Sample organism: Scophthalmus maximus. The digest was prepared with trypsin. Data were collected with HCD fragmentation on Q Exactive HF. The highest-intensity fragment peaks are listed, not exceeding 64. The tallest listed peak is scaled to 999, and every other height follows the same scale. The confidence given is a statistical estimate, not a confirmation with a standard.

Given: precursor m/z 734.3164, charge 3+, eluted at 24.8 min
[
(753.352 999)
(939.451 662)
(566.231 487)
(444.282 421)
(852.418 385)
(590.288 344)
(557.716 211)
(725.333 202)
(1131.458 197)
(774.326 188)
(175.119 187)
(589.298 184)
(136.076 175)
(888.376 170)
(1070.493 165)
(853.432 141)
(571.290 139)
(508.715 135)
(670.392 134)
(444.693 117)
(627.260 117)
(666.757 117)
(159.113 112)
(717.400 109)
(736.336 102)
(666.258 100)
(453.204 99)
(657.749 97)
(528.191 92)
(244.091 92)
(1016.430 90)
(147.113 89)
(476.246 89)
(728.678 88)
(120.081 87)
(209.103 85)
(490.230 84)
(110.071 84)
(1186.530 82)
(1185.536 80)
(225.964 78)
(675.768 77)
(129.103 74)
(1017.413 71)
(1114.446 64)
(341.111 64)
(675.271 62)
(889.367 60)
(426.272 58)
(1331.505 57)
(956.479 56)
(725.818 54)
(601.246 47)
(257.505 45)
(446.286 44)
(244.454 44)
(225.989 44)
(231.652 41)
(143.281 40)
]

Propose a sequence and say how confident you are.
1) M(+15.99)NEHVFNQDMSVYNTAER, probability 99%

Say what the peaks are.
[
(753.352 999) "y(6)"
(939.451 662) "y(8)"
(566.231 487) "b(9)++"
(444.282 421) "?"
(852.418 385) "y(7)"
(590.288 344) "y(5)"
(557.716 211) "b(9)-NH3++"
(725.333 202) "?"
(1131.458 197) "b(9)"
(774.326 188) "b(6)"
(175.119 187) "y(1)"
(589.298 184) "?"
(136.076 175) "Y immonium"
(888.376 170) "b(7)"
(1070.493 165) "y(9)"
(853.432 141) "?"
(571.290 139) "?"
(508.715 135) "b(8)++"
(670.392 134) "?"
(444.693 117) "b(7)++"
(627.260 117) "b(5)"
(666.757 117) "b(11)-NH3++"
(159.113 112) "?"
(717.400 109) "?"
(736.336 102) "y(6)-NH3"
(666.258 100) "b(11)-H2O++"
(453.204 99) "?"
(657.749 97) "?"
(528.191 92) "b(4)"
(244.091 92) "internal NE"
(1016.430 90) "b(8)"
(147.113 89) "?"
(476.246 89) "y(4)"
(728.678 88) "?"
(120.081 87) "F immonium"
(209.103 85) "?"
(490.230 84) "?"
(110.071 84) "H immonium"
(1186.530 82) "y(10) iso1"
(1185.536 80) "y(10)"
(225.964 78) "?"
(675.768 77) "b(11)++ iso1"
(129.103 74) "?"
(1017.413 71) "?"
(1114.446 64) "b(9)-NH3"
(341.111 64) "?"
(675.271 62) "b(11)++"
(889.367 60) "?"
(426.272 58) "?"
(1331.505 57) "b(11)-H2O"
(956.479 56) "?"
(725.818 54) "?"
(601.246 47) "?"
(257.505 45) "?"
(446.286 44) "?"
(244.454 44) "?"
(225.989 44) "?"
(231.652 41) "?"
(143.281 40) "?"
]

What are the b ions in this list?
b4, b5, b6, b7, b8, b9 and b11.

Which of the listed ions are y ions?
y1, y4, y5, y6, y7, y8, y9 and y10.

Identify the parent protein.
Apolipoprotein Bb, tandem duplicate 1 (apobb.1, A0A8D3B725), residues 1881 to 1898 (shared; other genes: 1).

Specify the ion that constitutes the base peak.
The ion y(6) gives the peak at m/z 753.352; it corresponds to the last 6 residues (YNTAER), charge 1+.